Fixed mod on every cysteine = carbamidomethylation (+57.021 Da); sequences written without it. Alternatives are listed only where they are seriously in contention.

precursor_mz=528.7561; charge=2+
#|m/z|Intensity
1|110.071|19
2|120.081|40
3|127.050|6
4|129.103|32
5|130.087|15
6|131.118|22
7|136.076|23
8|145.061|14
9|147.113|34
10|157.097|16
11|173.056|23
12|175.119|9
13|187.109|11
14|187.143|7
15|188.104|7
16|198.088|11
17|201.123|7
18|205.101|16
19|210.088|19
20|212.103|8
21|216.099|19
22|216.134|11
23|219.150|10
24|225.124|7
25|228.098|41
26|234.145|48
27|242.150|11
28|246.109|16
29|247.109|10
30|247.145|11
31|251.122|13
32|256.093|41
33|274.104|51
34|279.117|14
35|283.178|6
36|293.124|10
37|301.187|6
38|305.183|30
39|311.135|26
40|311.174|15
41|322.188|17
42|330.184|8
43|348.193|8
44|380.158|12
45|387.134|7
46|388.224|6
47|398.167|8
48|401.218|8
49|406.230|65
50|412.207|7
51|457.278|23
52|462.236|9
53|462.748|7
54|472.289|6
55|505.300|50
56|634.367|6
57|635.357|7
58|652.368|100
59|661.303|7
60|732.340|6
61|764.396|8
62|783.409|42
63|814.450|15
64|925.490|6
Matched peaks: 147.113 = y1 +K, 234.145 = y2 +S, 305.183 = y3 +A, 406.230 = y4 +T, 505.300 = y5 +V, 652.368 = y6 +F, 783.409 = y7 +M, 173.056 = b2 +DG, 274.104 = b3 +T, 129.103 = y1-H2O, 130.087 = y1-NH3, 216.134 = y2-H2O, 462.236 = y9-H2O++, 256.093 = b3-H2O, 387.134 = b4-H2O, 145.061 = a2, 246.109 = a3, 201.123 = int VT, 219.150 = int FV-CO, 247.145 = int FV, 251.122 = int MF-CO, 279.117 = int MF, 330.184 = int FVT-H2O, 348.193 = int FVT, 120.081 = imm. F
Best candidate: DGTMFVTASK, 99%
Molecular formula: C45H73N11O16S | Calculated monoisotopic mass: 1055.4957 Da | Precursor error: +1.8 ppm | Explained intensity: 60% | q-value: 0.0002 | From protein: Eukaryotic translation initiation factor 3 subunit I (Q1HPW4) | Protein positions: 200-209 | Observed mass: 1055.498 Da | Order not fixed by the main ion series: D1-G2

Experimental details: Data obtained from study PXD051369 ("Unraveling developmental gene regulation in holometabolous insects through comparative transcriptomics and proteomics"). organism=Bombyx mori. Conditions of this sample: material: whole animal; time: egg, freshly laid (white); stage: egg. The peptides result from digestion with trypsin. Instrument: Orbitrap Exploris 480; fragmentation: HCD.